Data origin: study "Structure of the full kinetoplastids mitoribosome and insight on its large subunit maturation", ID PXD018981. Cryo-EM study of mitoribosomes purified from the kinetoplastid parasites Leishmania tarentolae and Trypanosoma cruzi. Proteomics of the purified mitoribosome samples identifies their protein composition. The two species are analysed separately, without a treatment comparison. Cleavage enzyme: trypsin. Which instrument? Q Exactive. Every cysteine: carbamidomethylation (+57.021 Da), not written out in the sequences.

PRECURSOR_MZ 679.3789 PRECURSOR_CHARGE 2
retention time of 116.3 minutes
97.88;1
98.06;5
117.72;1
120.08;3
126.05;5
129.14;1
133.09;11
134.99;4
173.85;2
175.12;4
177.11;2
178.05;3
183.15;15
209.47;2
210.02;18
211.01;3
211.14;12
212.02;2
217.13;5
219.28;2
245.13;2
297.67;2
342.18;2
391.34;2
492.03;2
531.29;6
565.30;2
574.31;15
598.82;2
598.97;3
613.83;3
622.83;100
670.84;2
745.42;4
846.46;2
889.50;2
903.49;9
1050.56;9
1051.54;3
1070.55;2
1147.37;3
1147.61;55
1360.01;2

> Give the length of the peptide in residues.
Its length is 13 residues.

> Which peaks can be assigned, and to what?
{"175.12": "y1 +R", "531.29": "y5", "745.42": "y7 +TI", "846.46": "y8 +T", "903.49": "y9 +G", "1050.56": "y10 +F", "1147.61": "y11 +P", "574.31": "y11^2+", "622.83": "y12^2+ +P", "211.14": "b2 +IP", "565.30": "y11-H2O^2+", "613.83": "y12-H2O^2+", "183.15": "a2", "217.13": "int(PF-CO)", "245.13": "int(PF)", "342.18": "int(PPF)", "120.08": "imm. F"}

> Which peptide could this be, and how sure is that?
- IPPFGTTIGIGER [0.99]

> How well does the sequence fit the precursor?
The calculated m/z comes out at 679.3774, for an error of +2.3 ppm.

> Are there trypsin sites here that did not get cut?
No site was missed.